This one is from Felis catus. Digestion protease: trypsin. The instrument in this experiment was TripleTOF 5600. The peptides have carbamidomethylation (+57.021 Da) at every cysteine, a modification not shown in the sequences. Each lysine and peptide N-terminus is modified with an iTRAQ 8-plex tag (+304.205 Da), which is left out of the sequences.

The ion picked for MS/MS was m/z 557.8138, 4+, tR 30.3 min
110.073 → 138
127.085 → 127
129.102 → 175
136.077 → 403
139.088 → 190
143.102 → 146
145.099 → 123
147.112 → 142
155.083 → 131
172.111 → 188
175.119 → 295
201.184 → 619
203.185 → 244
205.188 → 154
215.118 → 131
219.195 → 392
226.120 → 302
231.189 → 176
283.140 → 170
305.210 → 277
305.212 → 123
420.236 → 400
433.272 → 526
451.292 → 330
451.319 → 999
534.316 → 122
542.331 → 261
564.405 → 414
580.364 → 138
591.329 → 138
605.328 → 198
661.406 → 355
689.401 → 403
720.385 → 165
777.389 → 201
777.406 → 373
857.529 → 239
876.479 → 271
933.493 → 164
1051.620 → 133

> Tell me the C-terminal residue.
K (lysine).

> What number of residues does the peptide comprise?
It has 15 residues.

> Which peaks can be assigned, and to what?
451.319 -> y1, 564.405 -> y2, 433.272 -> b1, 534.316 -> b2, 720.385 -> b4, 777.406 -> b5, 876.479 -> b6, 933.493 -> b7, 283.140 -> internal GPQ, 136.077 -> immonium Y, 305.212 -> whole tag

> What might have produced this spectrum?
QTGEGVGPQEYTLIK
Reliability: 99%

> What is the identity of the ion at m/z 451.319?
The ion y1 accounts for m/z 451.319: the last residue (K), charge 1+.

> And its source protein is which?
leucine--tRNA ligase (LARS1, A0ABI7Y1U2), residues 254 to 268.